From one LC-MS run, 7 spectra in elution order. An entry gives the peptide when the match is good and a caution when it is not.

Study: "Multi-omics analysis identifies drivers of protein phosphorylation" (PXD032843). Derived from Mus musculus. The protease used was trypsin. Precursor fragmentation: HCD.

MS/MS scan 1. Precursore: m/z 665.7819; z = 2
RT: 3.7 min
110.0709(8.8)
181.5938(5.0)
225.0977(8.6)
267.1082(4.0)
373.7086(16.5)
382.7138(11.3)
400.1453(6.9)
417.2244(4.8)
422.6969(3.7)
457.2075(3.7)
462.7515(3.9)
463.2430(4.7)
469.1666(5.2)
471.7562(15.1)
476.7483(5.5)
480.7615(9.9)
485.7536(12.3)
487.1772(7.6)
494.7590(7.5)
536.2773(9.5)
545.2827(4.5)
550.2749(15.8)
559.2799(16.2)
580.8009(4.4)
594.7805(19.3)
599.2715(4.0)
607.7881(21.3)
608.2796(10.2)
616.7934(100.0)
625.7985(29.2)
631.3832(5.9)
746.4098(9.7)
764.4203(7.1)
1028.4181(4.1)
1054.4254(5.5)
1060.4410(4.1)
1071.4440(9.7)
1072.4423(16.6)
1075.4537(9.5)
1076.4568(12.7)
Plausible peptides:
- [TMTpro]-RTS[Phospho]DSHED [40%]
- [TMTpro]-RTSDS[Phospho]HED [35%]
- [TMTpro]-RT[Phospho]SDSHED [20%]
Protein match: Myosin-binding protein C, cardiac-type (Mybpc3, O70468)
Marked peaks under the best match:
110.0709(8.8) "imm H"
181.5938(5.0) "n/a"
225.0977(8.6) "int. SH"
267.1082(4.0) "int. HE"
373.7086(16.5) "b4-H3PO4++"
382.7138(11.3) "n/a"
400.1453(6.9) "y3"
417.2244(4.8) "b5-H3PO4++"
422.6969(3.7) "b4++"
457.2075(3.7) "b5-H2O++"
462.7515(3.9) "n/a"
463.2430(4.7) "n/a"
469.1666(5.2) "y4-H2O"
471.7562(15.1) "n/a"
476.7483(5.5) "n/a"
480.7615(9.9) "n/a"
485.7536(12.3) "b6-H3PO4++"
487.1772(7.6) "y4"
494.7590(7.5) "n/a"
536.2773(9.5) "n/a"
545.2827(4.5) "n/a"
550.2749(15.8) "b7-H3PO4++"
559.2799(16.2) "n/a"
580.8009(4.4) "n/a"
594.7805(19.3) "n/a"
599.2715(4.0) "b7++"
607.7881(21.3) "n/a"
608.2796(10.2) "n/a"
616.7934(100.0) "p-H3PO4++"
625.7985(29.2) "n/a"
631.3832(5.9) "b3-H3PO4"
746.4098(9.7) "b4-H3PO4"
764.4203(7.1) "n/a"
1028.4181(4.1) "n/a"
1054.4254(5.5) "n/a"
1060.4410(4.1) "n/a"
1071.4440(9.7) "n/a"
1072.4423(16.6) "n/a"
1075.4537(9.5) "n/a"
1076.4568(12.7) "n/a"

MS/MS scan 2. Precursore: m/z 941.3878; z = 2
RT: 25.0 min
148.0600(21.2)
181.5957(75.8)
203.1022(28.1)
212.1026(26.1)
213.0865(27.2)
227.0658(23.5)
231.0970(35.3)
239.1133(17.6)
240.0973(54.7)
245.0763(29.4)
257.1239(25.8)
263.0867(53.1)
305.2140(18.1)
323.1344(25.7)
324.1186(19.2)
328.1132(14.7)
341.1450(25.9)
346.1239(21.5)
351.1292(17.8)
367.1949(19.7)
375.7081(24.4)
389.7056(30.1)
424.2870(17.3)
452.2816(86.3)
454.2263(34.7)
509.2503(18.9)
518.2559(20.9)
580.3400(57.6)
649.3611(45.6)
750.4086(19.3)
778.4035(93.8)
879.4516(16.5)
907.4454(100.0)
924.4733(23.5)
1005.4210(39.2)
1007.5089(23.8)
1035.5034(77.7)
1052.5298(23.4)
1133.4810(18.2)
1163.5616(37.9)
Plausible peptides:
- [TMTpro]-FQS[Phospho]EEQQQTEDE [99%]
Cleavages seen: 6 of 11; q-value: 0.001; Protein match: Beta-casein (CSN2, P02666)
Marked peaks:
148.0600(21.2) "y1"
181.5957(75.8) "n/a"
203.1022(28.1) "int. TE-CO"
212.1026(26.1) "n/a"
213.0865(27.2) "int. TE-H2O"
227.0658(23.5) "n/a"
231.0970(35.3) "int. TE"
239.1133(17.6) "n/a"
240.0973(54.7) "n/a"
245.0763(29.4) "y2-H2O"
257.1239(25.8) "int. QQ"
263.0867(53.1) "y2"
305.2140(18.1) "tag ion"
323.1344(25.7) "n/a"
324.1186(19.2) "n/a"
328.1132(14.7) "int. TED-H2O"
341.1450(25.9) "n/a"
346.1239(21.5) "int. TED"
351.1292(17.8) "n/a"
367.1949(19.7) "n/a"
375.7081(24.4) "n/a"
389.7056(30.1) "n/a"
424.2870(17.3) "a1"
452.2816(86.3) "b1"
454.2263(34.7) "n/a"
509.2503(18.9) "n/a"
518.2559(20.9) "n/a"
580.3400(57.6) "b2"
649.3611(45.6) "b3-H3PO4"
750.4086(19.3) "n/a"
778.4035(93.8) "b4-H3PO4"
879.4516(16.5) "n/a"
907.4454(100.0) "b5-H3PO4"
924.4733(23.5) "n/a"
1005.4210(39.2) "b5"
1007.5089(23.8) "n/a"
1035.5034(77.7) "b6-H3PO4"
1052.5298(23.4) "n/a"
1133.4810(18.2) "b6"
1163.5616(37.9) "b7-H3PO4"

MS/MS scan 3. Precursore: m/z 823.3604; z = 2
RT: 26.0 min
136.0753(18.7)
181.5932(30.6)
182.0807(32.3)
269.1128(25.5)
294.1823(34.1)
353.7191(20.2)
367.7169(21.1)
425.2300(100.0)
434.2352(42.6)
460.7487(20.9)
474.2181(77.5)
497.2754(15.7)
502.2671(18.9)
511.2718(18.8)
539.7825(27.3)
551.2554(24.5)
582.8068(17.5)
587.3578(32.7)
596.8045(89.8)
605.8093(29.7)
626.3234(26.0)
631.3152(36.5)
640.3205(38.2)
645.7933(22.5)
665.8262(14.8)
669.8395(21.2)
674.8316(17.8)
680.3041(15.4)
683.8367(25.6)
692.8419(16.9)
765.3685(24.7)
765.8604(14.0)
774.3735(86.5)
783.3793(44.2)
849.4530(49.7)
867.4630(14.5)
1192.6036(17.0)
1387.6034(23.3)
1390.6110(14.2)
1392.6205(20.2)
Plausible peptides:
- [TMTpro]-RGS[Phospho]FDATGNSSY [85%]
- another sequence or form [15%]
Cleavages seen: 3 of 11; Protein match: Desmoplakin (Dsp, E9Q557)
Marked peaks:
136.0753(18.7) "imm Y"
181.5932(30.6) "n/a"
182.0807(32.3) "y1"
269.1128(25.5) "y2"
294.1823(34.1) "n/a"
353.7191(20.2) "n/a"
367.7169(21.1) "n/a"
425.2300(100.0) "n/a"
434.2352(42.6) "n/a"
460.7487(20.9) "b6-H3PO4++"
474.2181(77.5) "n/a"
497.2754(15.7) "n/a"
502.2671(18.9) "n/a"
511.2718(18.8) "b7-H3PO4++"
539.7825(27.3) "b8-H3PO4++"
551.2554(24.5) "b7-H2O++"
582.8068(17.5) "n/a"
587.3578(32.7) "b3-H3PO4"
596.8045(89.8) "b9-H3PO4++"
605.8093(29.7) "n/a"
626.3234(26.0) "n/a"
631.3152(36.5) "n/a"
640.3205(38.2) "b10-H3PO4++"
645.7933(22.5) "b9++"
665.8262(14.8) "n/a"
669.8395(21.2) "n/a"
674.8316(17.8) "n/a"
680.3041(15.4) "b10-H2O++"
683.8367(25.6) "b11-H3PO4++"
692.8419(16.9) "n/a"
765.3685(24.7) "n/a"
765.8604(14.0) "n/a"
774.3735(86.5) "p-H3PO4++"
783.3793(44.2) "n/a"
849.4530(49.7) "b5-H3PO4"
867.4630(14.5) "n/a"
1192.6036(17.0) "b9-H3PO4"
1387.6034(23.3) "n/a"
1390.6110(14.2) "n/a"
1392.6205(20.2) "n/a"

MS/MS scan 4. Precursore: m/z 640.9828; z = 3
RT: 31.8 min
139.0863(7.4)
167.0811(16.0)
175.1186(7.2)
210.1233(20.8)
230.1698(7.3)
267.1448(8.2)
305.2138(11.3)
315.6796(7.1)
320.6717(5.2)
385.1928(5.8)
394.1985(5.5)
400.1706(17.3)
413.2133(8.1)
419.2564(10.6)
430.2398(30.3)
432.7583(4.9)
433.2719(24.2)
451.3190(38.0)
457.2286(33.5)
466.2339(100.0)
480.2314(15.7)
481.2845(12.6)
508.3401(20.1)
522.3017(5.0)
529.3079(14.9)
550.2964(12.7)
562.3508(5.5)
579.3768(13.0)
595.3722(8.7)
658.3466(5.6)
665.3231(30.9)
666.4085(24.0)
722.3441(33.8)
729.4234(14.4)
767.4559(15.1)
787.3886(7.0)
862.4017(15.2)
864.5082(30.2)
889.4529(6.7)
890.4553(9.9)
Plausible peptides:
- [TMTpro]-GGMN[Deamidated]GAS[Phospho]PPTSQK[TMTpro] [90%]
Cleavages seen: 10 of 12; Protein match: Myomesin-1 (Myom1, Q62234)
Marked peaks:
139.0863(7.4) "n/a"
167.0811(16.0) "n/a"
175.1186(7.2) "n/a"
210.1233(20.8) "n/a"
230.1698(7.3) "n/a"
267.1448(8.2) "n/a"
305.2138(11.3) "tag ion"
315.6796(7.1) "n/a"
320.6717(5.2) "n/a"
385.1928(5.8) "n/a"
394.1985(5.5) "n/a"
400.1706(17.3) "n/a"
413.2133(8.1) "n/a"
419.2564(10.6) "b2"
430.2398(30.3) "n/a"
432.7583(4.9) "y5++"
433.2719(24.2) "n/a"
451.3190(38.0) "y1"
457.2286(33.5) "n/a"
466.2339(100.0) "n/a"
480.2314(15.7) "n/a"
481.2845(12.6) "y6++"
508.3401(20.1) "n/a"
522.3017(5.0) "a3"
529.3079(14.9) "n/a"
550.2964(12.7) "b3"
562.3508(5.5) "y2-NH3"
579.3768(13.0) "y2"
595.3722(8.7) "n/a"
658.3466(5.6) "n/a"
665.3231(30.9) "b4"
666.4085(24.0) "y3"
722.3441(33.8) "b5"
729.4234(14.4) "n/a"
767.4559(15.1) "y4"
787.3886(7.0) "n/a"
862.4017(15.2) "b7-H3PO4"
864.5082(30.2) "y5"
889.4529(6.7) "n/a"
890.4553(9.9) "n/a"

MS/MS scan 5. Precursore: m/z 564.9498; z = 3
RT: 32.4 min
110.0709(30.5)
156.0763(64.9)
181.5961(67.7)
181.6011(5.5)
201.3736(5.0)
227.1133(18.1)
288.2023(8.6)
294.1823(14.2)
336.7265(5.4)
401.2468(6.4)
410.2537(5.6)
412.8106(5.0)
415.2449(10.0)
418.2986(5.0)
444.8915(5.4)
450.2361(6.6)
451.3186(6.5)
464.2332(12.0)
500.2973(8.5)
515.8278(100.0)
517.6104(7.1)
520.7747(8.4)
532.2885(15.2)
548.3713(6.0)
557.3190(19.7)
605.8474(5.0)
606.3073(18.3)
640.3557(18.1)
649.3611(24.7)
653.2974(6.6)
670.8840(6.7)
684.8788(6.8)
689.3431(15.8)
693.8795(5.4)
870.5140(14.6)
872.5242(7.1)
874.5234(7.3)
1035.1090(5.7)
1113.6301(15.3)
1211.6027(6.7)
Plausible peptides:
- [TMTpro]-RGS[Phospho]LELGNPSAAH [99%]
Cleavages seen: 5 of 12; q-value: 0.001; Protein match: Supervillin (Svil, Q8K4L3)
Marked peaks:
110.0709(30.5) "imm H"
156.0763(64.9) "y1"
181.5961(67.7) "n/a"
181.6011(5.5) "n/a"
201.3736(5.0) "n/a"
227.1133(18.1) "y2"
288.2023(8.6) "n/a"
294.1823(14.2) "b3-H3PO4++"
336.7265(5.4) "n/a"
401.2468(6.4) "n/a"
410.2537(5.6) "n/a"
412.8106(5.0) "n/a"
415.2449(10.0) "b5-H3PO4++"
418.2986(5.0) "n/a"
444.8915(5.4) "n/a"
450.2361(6.6) "n/a"
451.3186(6.5) "n/a"
464.2332(12.0) "b5++"
500.2973(8.5) "b7-H3PO4++"
515.8278(100.0) "n/a"
517.6104(7.1) "n/a"
520.7747(8.4) "b6++"
532.2885(15.2) "p-H3PO4+++"
548.3713(6.0) "n/a"
557.3190(19.7) "b8-H3PO4++"
605.8474(5.0) "b9-H3PO4++"
606.3073(18.3) "b8++"
640.3557(18.1) "n/a"
649.3611(24.7) "b10-H3PO4++"
653.2974(6.6) "y7"
670.8840(6.7) "n/a"
684.8788(6.8) "b11-H3PO4++"
689.3431(15.8) "b10-H2O++"
693.8795(5.4) "n/a"
870.5140(14.6) "n/a"
872.5242(7.1) "n/a"
874.5234(7.3) "n/a"
1035.1090(5.7) "n/a"
1113.6301(15.3) "b8-H3PO4"
1211.6027(6.7) "b8"

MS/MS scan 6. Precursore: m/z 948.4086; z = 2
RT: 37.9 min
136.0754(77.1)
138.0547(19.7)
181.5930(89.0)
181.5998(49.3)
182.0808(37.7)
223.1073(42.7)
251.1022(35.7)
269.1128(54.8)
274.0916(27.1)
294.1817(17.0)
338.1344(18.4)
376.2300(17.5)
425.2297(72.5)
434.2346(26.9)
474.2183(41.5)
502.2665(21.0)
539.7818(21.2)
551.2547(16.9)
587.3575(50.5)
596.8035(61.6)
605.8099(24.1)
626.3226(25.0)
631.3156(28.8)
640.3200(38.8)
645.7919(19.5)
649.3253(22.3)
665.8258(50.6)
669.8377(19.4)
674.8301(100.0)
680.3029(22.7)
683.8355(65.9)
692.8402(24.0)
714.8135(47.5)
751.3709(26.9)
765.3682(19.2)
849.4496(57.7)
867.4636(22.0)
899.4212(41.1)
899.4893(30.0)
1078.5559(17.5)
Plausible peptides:
- [TMTpro]-RGS[Phospho]FDATGNSSYSY [95%]
Cleavages seen: 3 of 13; Protein match: Desmoplakin (Dsp, E9Q557)
Marked peaks:
136.0754(77.1) "imm Y"
138.0547(19.7) "n/a"
181.5930(89.0) "n/a"
181.5998(49.3) "n/a"
182.0808(37.7) "y1"
223.1073(42.7) "n/a"
251.1022(35.7) "y2-H2O"
269.1128(54.8) "y2"
274.0916(27.1) "n/a"
294.1817(17.0) "n/a"
338.1344(18.4) "int. SSY"
376.2300(17.5) "n/a"
425.2297(72.5) "n/a"
434.2346(26.9) "n/a"
474.2183(41.5) "n/a"
502.2665(21.0) "n/a"
539.7818(21.2) "b8-H3PO4++"
551.2547(16.9) "b7-H2O++"
587.3575(50.5) "b3-H3PO4"
596.8035(61.6) "b9-H3PO4++"
605.8099(24.1) "n/a"
626.3226(25.0) "n/a"
631.3156(28.8) "n/a"
640.3200(38.8) "b10-H3PO4++"
645.7919(19.5) "b9++"
649.3253(22.3) "n/a"
665.8258(50.6) "n/a"
669.8377(19.4) "n/a"
674.8301(100.0) "n/a"
680.3029(22.7) "b10-H2O++"
683.8355(65.9) "b11-H3PO4++"
692.8402(24.0) "n/a"
714.8135(47.5) "n/a"
751.3709(26.9) "n/a"
765.3682(19.2) "b12-H3PO4++"
849.4496(57.7) "b5-H3PO4"
867.4636(22.0) "n/a"
899.4212(41.1) "p-H3PO4++"
899.4893(30.0) "n/a"
1078.5559(17.5) "b8-H3PO4"

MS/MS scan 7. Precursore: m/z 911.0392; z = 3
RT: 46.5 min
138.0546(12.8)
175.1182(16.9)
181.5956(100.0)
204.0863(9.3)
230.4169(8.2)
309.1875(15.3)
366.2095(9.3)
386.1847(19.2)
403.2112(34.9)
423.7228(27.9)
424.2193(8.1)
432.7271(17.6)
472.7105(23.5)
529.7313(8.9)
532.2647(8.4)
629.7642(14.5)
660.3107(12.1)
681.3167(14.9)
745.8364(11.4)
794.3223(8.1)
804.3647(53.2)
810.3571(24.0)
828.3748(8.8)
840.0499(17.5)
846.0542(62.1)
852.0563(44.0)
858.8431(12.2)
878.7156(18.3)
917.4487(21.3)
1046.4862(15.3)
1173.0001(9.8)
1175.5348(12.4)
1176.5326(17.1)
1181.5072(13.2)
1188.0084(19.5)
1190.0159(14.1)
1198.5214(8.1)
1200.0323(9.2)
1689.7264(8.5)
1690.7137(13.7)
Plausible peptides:
- [TMTpro]-RS[Phospho]S[Phospho]NN[Deamidated]GGMSAEEEIGSGAEPMR [75%]
- [TMTpro]-RS[Phospho]S[Phospho]N[Deamidated]NGGMSAEEEIGSGAEPMR [15%]
Protein match: Myosin light chain kinase 3 (Mylk3, Q3UIZ8)
Marked peaks under the best match:
138.0546(12.8) "n/a"
175.1182(16.9) "y1"
181.5956(100.0) "n/a"
204.0863(9.3) "n/a"
230.4169(8.2) "n/a"
309.1875(15.3) "n/a"
366.2095(9.3) "n/a"
386.1847(19.2) "y3-NH3"
403.2112(34.9) "y3"
423.7228(27.9) "n/a"
424.2193(8.1) "n/a"
432.7271(17.6) "n/a"
472.7105(23.5) "n/a"
529.7313(8.9) "n/a"
532.2647(8.4) "n/a"
629.7642(14.5) "b9-H3PO4++"
660.3107(12.1) "y6"
681.3167(14.9) "n/a"
745.8364(11.4) "n/a"
794.3223(8.1) "b12-H3PO4++"
804.3647(53.2) "y8"
810.3571(24.0) "n/a"
828.3748(8.8) "n/a"
840.0499(17.5) "n/a"
846.0542(62.1) "n/a"
852.0563(44.0) "n/a"
858.8431(12.2) "b13-H3PO4++"
878.7156(18.3) "n/a"
917.4487(21.3) "y9"
1046.4862(15.3) "y10"
1173.0001(9.8) "n/a"
1175.5348(12.4) "y11"
1176.5326(17.1) "y11 M+1"
1181.5072(13.2) "n/a"
1188.0084(19.5) "n/a"
1190.0159(14.1) "n/a"
1198.5214(8.1) "n/a"
1200.0323(9.2) "n/a"
1689.7264(8.5) "y17-H2O"
1690.7137(13.7) "y17-NH3"